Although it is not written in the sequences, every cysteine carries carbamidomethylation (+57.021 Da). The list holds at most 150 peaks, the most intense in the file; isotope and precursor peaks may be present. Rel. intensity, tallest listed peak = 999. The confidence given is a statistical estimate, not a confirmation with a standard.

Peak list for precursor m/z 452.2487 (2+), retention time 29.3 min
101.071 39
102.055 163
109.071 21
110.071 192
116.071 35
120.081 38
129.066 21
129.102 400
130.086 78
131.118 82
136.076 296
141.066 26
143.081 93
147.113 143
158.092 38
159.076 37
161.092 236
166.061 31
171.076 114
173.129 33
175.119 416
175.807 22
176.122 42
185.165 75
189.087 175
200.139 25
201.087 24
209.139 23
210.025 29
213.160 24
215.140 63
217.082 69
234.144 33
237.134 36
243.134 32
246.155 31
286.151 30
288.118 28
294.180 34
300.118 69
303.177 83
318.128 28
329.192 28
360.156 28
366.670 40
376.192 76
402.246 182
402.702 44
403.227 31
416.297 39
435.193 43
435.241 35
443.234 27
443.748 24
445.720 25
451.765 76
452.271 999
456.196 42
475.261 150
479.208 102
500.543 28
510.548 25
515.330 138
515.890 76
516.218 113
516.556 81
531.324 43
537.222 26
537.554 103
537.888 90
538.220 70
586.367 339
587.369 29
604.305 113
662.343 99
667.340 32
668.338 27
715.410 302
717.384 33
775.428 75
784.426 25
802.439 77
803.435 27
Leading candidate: TSEALVQR, 99%
Molecular formula: C37H66N12O14; Calculated mass: 902.4821 Da; Matched intensity: 34%; Cleavages seen: 7 of 7; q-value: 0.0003; Protein match: Spindle and centriole-associated protein 1 (Spice1, Q8C804); Observed mass: 902.483 Da; Residues the ladder does not order: none
Fragment assignments: 101.071 [imm Q], 102.055 [imm E], 158.092 [y1-NH3], 161.092 [a2], 171.076 [b2-H2O], 175.119 [y1], 176.122 [y1 M+1], 189.087 [b2], 286.151 [y2-NH3], 288.118 [int SEA], 300.118 [b3-H2O], 303.177 [y2], 318.128 [b3], 402.246 [y3], 515.330 [y4], 586.367 [y5], 587.369 [y5 M+1], 715.410 [y6], 784.426 [y7-H2O], 802.439 [y7]

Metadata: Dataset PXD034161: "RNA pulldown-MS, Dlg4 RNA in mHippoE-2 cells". Sampled organism(s): Mus musculus. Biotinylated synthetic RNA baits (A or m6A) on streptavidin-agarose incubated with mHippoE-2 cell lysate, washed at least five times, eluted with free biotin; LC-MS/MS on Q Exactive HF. Sample conditions: strain: mHippoE-2; material: hippocampal cell line lysate; extract: RNA pulldown, streptavidin-agarose, biotin elution. Digestion was done with trypsin. Acquisition instrument: Q Exactive HF.